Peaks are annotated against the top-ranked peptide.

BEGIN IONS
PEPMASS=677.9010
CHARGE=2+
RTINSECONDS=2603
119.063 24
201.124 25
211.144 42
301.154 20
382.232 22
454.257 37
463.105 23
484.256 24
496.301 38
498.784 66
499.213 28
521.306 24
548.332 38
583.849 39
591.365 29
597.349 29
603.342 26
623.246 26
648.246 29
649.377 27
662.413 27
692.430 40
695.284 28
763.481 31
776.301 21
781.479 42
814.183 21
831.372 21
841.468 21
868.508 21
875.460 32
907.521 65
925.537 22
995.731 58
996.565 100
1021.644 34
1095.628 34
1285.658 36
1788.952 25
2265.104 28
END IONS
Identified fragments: 496.301 -> b5, 597.349 -> b6, 781.479 -> b8, 868.508 -> b9, 925.537 -> b10, 996.565 -> b11, 1095.628 -> b12, 841.468 -> y10-H2O, 692.430 -> b7-H2O, 763.481 -> b8-H2O, 907.521 -> b10-H2O
Best match: TPIIATLASGAVAAV (98%)
PTMs: none
Molecular formula: C61H107N15O19
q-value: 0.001
Source protein: High affinity cationic amino acid transporter 1 (SLC7A1, P30825)
Residues: 384-398
Taxon: Homo sapiens
Precursor neutral mass: 1353.787 Da
Order not shown by the fragments: T1-A5, L7-A8, A13-V15

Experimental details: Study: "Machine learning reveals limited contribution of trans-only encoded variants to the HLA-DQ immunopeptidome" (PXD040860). The sample was obtained from Homo sapiens. Experimental condition: run type: fraction series; strain: IHW09052; material: HLA-homozygous B lymphoblastoid cells; medium: RPMI with 15% fetal bovine serum and sodium pyruvate; extract: HLA-DQ-bound peptides (SPVL3 antibody affinity eluate); fraction: RP-HPLC fraction 26. Digestion protocol: none (no protease). Mass spectrometer used: TripleTOF 5600.